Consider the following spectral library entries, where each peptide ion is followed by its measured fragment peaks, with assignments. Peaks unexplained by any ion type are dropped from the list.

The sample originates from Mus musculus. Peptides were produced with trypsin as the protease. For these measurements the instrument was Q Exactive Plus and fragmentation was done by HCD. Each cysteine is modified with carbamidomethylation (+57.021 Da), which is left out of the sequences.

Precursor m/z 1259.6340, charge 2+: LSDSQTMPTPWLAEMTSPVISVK
197.13   5 [internal PV] / 216.10   8 [internal SQ] / 233.10   5 [internal TM] / 299.14   8 [internal SQT-H2O] / 316.15   6 [b3] / 317.15   6 [internal SQT] / 333.21   15 [y3] / 397.22   6 [internal PWL]
403.18   5 [b4] / 418.16   5 [internal SDSQ] / 446.30   6 [y4] / 531.24   7 [b5] / 597.30   4 [internal PWLAE] / 614.29   12 [b6-H2O] / 615.27   6 [b6-NH3] / 632.29   9 [b6]
642.42   34 [y6] / 666.36   5 [internal PTPWLA] / 729.45   16 [y7] / 745.31   15 [b7-H2O] / 746.31   8 [b7-NH3] / 763.33   9 [b7] / 830.51   12 [y8] / 961.55   14 [y9]
1090.58   17 [y10] / 1161.62   25 [y11] / 1274.71   15 [y12] / 1557.83   47 [y14] / 1658.87   7 [y15] / 1737.91   7 [y16-H2O] / 1755.93   100 [y16] / 1886.97   11 [y17]
1988.04   8 [y18]
Confidence in the match: very strong, 99%

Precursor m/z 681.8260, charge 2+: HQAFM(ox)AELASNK
101.07   23 [immonium Q] / 102.06   14 [immonium E] / 104.05   43 [immonium M] / 110.07   100 [immonium H] / 120.08   8 [immonium F] / 129.10   49 [y1-H2O] / 130.09   7 [y1-NH3] / 147.11   31 [y1]
249.10   21 [b2-NH3] / 261.16   12 [y2] / 266.12   42 [b2] / 348.19   14 [y3] / 419.23   8 [y4] / 505.24   22 [y9-NH3²⁺] / 532.31   12 [y5] / 649.83   17 [precursor-CH4SO²⁺]
672.83   17 [precursor-H2O²⁺] / 673.32   14 [precursor-NH3²⁺] / 831.35   14 [b7] / 944.43   7 [b8] / 1033.53   21 [y10-CH4SO] / 1097.53   17 [y10]
Confidence in the match: very strong, 99%

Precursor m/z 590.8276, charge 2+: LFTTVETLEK
84.04   11 [immonium E-H2O] / 84.08   14 [immonium K-NH3] / 86.10   100 [immonium L/I] / 102.06   7 [immonium E] / 120.08   87 [immonium F] / 129.10   18 [y1-H2O] / 130.09   8 [y1-NH3] / 147.11   17 [y1]
173.13   8 [internal TV-CO] / 185.09   9 [internal TT-H2O] / 201.12   9 [internal TV] / 203.10   6 [internal TT] / 215.14   6 [internal TL] / 231.10   6 [internal ET] / 233.16   62 [a2] / 249.12   5 [internal FT]
258.14   7 [y2-H2O] / 261.16   19 [b2] / 276.15   6 [y2] / 389.24   6 [y3] / 490.29   12 [y4] / 525.28   10 [y9-H2O²⁺] / 619.33   13 [y5] / 718.40   15 [y6]
819.44   18 [y7] / 920.49   43 [y8] / 1067.55   6 [y9]
Confidence in the match: very strong, 99%

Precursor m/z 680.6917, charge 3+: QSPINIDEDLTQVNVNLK
147.11   21 [y1] / 183.15   46 [internal PI-CO] / 188.10   18 [a2] / 198.09   14 [b2-H2O] / 200.14   31 [internal IN-CO] / 201.12   17 [internal ID-CO] / 211.14   23 [internal PI] / 214.12   35 [internal VN]
215.14   20 [internal LT] / 216.10   23 [b2] / 228.13   24 [internal IN] / 229.12   14 [internal ID] / 230.11   26 [internal TQ] / 245.08   34 [internal DE] / 260.20   20 [y2] / 296.12   14 [b3-NH3]
325.19   65 [internal PIN] / 328.16   14 [internal NVN] / 357.21   16 [y3-NH3] / 360.10   33 [internal DED] / 374.24   53 [y3] / 408.22   20 [b4-H2O] / 473.31   30 [y4] / 522.27   22 [b5-H2O]
523.25   27 [b5-NH3] / 540.27   23 [b5] / 553.30   20 [internal PINID] / 570.33   14 [y5-NH3] / 587.35   98 [y5] / 635.35   24 [b6-H2O] / 636.34   57 [b6-NH3] / 653.36   20 [b6]
686.42   100 [y6] / 750.38   15 [b7-H2O] / 814.48   66 [y7] / 915.52   84 [y8] / 994.45   41 [b9-H2O] / 1012.45   37 [b9]
Confidence in the match: very strong, 99%

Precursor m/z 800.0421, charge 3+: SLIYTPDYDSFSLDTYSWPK
173.13   94 [a2] / 185.09   18 [internal PD-CO] / 201.12   90 [b2] / 207.11   16 [y3-NH3²⁺] / 213.09   36 [internal PD] / 226.15   17 [y2-H2O] / 235.11   12 [internal SF] / 244.17   100 [y2]
249.16   16 [internal IY-CO] / 265.12   20 [internal YT] / 277.15   12 [internal IY] / 314.21   35 [b3] / 376.15   13 [internal PDY] / 430.25   26 [y3] / 491.18   52 [internal PDYD] / 517.28   21 [y4]
578.21   16 [internal PDYDS] / 578.31   9 [b5] / 680.34   14 [y5] / 781.39   31 [y6] / 896.41   62 [y7] / 1009.50   32 [y8] / 1078.53   12 [y9-H2O] / 1096.53   42 [y9]
1099.49   10 [y18²⁺] / 1243.61   12 [y10] / 1330.62   11 [y11]
Confidence in the match: very strong, 99%